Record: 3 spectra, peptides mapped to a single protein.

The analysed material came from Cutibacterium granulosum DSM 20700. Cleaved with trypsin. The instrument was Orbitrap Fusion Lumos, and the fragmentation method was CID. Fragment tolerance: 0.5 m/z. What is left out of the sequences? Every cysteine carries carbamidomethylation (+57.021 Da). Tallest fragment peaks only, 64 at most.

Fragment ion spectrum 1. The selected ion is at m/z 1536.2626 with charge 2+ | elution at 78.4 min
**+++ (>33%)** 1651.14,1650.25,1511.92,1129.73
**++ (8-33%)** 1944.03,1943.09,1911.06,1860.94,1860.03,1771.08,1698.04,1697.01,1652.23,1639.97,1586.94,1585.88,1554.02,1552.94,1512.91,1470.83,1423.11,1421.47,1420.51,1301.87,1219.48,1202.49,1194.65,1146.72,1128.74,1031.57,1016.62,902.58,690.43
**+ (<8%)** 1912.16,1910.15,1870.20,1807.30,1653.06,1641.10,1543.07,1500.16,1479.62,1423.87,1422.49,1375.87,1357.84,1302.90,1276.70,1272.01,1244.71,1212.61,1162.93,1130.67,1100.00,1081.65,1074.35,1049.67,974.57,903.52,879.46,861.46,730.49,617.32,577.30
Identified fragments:
577.30,y5
690.43,y6
902.58,y8
1016.62,y9
1129.73,y10
1244.71,y11
1301.87,y12
1511.92,y14
1639.97,y15
1697.01,y16
1860.03,y17
1162.93,y21 2+
1219.48,y22 2+
1276.70,y23 2+
879.46,b8
1049.67,b10
1212.61,b11
1375.87,b12
1771.08,b16
1943.09,b18
617.32,b6-H2O
730.49,b7-H2O
861.46,b8-H2O
974.57,b9-H2O
1031.57,b10-H2O
1194.65,b11-H2O
1357.84,b12-H2O
903.52,y8 isotope
1130.67,y10 isotope
1302.90,y12 isotope
1512.91,y14 isotope
1641.10,y15 isotope
1698.04,y16 isotope
1860.94,y17 isotope
1944.03,b18 isotope
Putative peptide: TAEFADLMLGYYGKPIGDLNPDIVEMAK
Conf.: very strong
Other possibilities: none close

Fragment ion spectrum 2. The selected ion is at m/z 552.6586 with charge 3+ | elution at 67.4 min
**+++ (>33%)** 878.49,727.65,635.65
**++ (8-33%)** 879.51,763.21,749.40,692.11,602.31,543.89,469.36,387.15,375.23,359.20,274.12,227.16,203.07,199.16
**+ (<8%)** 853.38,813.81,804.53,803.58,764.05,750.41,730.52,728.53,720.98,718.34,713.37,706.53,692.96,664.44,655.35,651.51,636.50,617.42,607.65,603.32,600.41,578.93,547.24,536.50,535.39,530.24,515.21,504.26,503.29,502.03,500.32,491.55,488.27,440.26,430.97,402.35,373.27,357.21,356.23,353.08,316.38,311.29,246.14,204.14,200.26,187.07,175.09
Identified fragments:
373.27,y3
488.27,y4
706.53,y6
803.58,y7
402.35,y7 2+
578.93,y10 2+
635.65,y11 2+
692.11,y12 2+
727.65,y13 2+
763.21,y14 2+
203.07,b2
274.12,b3
387.15,b4
500.32,b5
356.23,y3-NH3
617.42,y5-H2O
175.09,a2
246.14,a3
359.20,a4
600.41,a6
357.21,y3-NH3 isotope
804.53,y7 isotope
Putative peptide: MAALLKPQPAFDIIK
Conf.: very strong
Other possibilities: none close

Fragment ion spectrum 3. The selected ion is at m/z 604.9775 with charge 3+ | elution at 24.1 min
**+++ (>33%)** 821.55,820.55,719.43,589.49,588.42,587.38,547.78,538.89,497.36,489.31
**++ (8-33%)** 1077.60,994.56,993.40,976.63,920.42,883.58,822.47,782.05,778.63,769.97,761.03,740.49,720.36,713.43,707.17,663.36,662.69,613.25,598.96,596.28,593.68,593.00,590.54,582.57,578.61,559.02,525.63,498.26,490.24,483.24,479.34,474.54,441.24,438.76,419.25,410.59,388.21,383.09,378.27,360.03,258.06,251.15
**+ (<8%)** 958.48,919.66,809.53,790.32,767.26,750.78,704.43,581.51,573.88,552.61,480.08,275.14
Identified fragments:
275.14,y2
388.21,y3
489.31,y4
588.42,y5
719.43,y6
820.55,y7
919.66,y8
976.63,y9
1077.60,y10
782.05,y14 2+
251.15,b2
419.25,b7 2+
993.40,b9
497.36,b9 2+
547.78,b10 2+
613.25,b11 2+
662.69,b12 2+
713.43,b13 2+
769.97,b14 2+
258.06,y2-NH3
958.48,y9-H2O
438.76,b8-H2O 2+
704.43,b13-H2O 2+
761.03,b14-H2O 2+
809.53,a7
538.89,b10-H2O 2+ or y10 2+
490.24,y4 isotope
589.49,y5 isotope
720.36,y6 isotope
821.55,y7 isotope
Putative peptide: LHCHSTTGVTMVTLQK
Conf.: very strong
Other possibilities: none close

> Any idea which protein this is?
Oxaloacetate decarboxylase (H641_04583, U1FCV3).

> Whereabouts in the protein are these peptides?
MAALLKPQPAFDIIK (178-192), LHCHSTTGVTMVTLQK (205-220), TAEFADLMLGYYGKPIGDLNPDIVEMAK (365-392).

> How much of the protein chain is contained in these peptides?
The sequence coverage is 59 of 497 residues, equal to 12%.